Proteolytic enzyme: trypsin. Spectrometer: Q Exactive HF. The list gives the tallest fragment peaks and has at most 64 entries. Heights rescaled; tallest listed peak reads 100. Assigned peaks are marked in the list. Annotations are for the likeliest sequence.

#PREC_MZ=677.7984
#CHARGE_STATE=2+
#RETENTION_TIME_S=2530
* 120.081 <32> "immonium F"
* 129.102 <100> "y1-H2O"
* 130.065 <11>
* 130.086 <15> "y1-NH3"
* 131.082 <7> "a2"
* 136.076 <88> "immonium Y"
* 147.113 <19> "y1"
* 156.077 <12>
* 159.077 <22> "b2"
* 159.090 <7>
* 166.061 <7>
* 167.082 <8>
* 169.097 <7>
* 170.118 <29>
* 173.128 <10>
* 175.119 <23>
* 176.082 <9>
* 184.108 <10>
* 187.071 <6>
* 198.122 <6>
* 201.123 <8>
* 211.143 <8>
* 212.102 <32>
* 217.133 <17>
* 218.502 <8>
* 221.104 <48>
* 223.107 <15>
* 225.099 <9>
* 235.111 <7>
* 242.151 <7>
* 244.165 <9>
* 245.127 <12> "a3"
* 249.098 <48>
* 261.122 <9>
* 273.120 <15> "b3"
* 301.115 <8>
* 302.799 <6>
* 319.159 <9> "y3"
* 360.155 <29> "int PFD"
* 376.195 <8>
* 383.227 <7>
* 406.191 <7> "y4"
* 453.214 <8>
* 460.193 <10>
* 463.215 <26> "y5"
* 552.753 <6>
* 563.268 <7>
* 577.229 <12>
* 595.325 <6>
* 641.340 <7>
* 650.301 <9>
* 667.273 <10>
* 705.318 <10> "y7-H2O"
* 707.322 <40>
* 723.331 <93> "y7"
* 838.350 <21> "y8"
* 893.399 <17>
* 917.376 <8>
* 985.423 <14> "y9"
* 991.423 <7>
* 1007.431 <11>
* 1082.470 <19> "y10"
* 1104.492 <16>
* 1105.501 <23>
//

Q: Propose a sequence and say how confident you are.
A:
  TGNPFDPYGSGDK 99%

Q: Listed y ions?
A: y1, y3, y4, y5, y7, y8, y9 and y10.